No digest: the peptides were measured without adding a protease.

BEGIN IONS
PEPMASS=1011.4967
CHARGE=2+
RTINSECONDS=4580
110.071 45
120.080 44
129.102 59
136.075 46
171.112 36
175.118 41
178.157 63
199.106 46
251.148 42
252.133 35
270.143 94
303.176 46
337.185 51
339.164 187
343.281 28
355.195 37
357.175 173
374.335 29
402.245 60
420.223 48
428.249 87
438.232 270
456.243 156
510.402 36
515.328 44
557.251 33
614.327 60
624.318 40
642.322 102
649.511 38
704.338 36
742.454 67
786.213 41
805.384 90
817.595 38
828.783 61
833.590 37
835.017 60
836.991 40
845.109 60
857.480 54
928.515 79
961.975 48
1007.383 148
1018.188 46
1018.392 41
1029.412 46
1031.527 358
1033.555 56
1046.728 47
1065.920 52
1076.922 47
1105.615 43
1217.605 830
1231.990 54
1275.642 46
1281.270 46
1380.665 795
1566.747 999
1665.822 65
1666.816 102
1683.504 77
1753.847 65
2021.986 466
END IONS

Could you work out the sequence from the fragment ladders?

Precursor m/z 1011.4967 at 2+ works out to 2020.979 Da neutral mass.

y-ion series, C-terminus onward, starting at 19.018 (water plus a proton):
y1 175.118: +156.100 = R
y2 303.176: +128.058 = Q
y3 402.245: +99.069 = V
y4 515.328: +113.083 = L/I
y6 742.454: +227.126 = maybe A + R, or L/I + N, or Q + V; order not shown
y7 857.480: +115.026 = D
y8 928.515: +71.035 = A
y9 1031.527: +103.012 = C
y10 1217.605: +186.078 = W
y11 1380.665: +163.060 = Y
y12 1566.747: +186.082 = W
y13 1665.822: +99.075 = V
Delta mass, final y ion to intact peptide (MH+): 356.16 = residues not identified by this step

From the N-terminus, the b series, with one proton (1.007) as its origin:
b2 199.106: +198.099 = maybe P + T; order not shown
b3 270.143: +71.037 = A
b4 357.175: +87.032 = S
b5 456.243: +99.068 = V
b6 642.322: +186.079 = W
b7 805.384: +163.062 = Y

What the steps support is <198.099>ASVWYWCAD<227.126>LVQR; they leave the rest open. Read L as L or I.

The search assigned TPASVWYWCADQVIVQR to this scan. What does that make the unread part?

- TP: calculated 198.100, observed 198.099
- QV: calculated 227.127, observed 227.126
The peptide's calculated mass is 2020.983 Da.

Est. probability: 0.99
Peak labels: Imm-Y at 136.075, a2 at 171.112, y1 at 175.118, b2 at 199.106, b3-H2O at 252.133, b3 at 270.143, y2 at 303.176, b4-H2O at 339.164, PASV internal at 355.195, b4 at 357.175, y3 at 402.245, a5 at 428.249, b5-H2O at 438.232, b5 at 456.243, y4 at 515.328, a6 at 614.327, b6 at 642.322, PASVWY internal at 704.338, y6 at 742.454, b7 at 805.384, y7 at 857.480, y8 at 928.515, y9 at 1031.527, y10 at 1217.605, y11 at 1380.665, y12 at 1566.747, y13 at 1665.822, y13 iso1 at 1666.816, p at 2021.986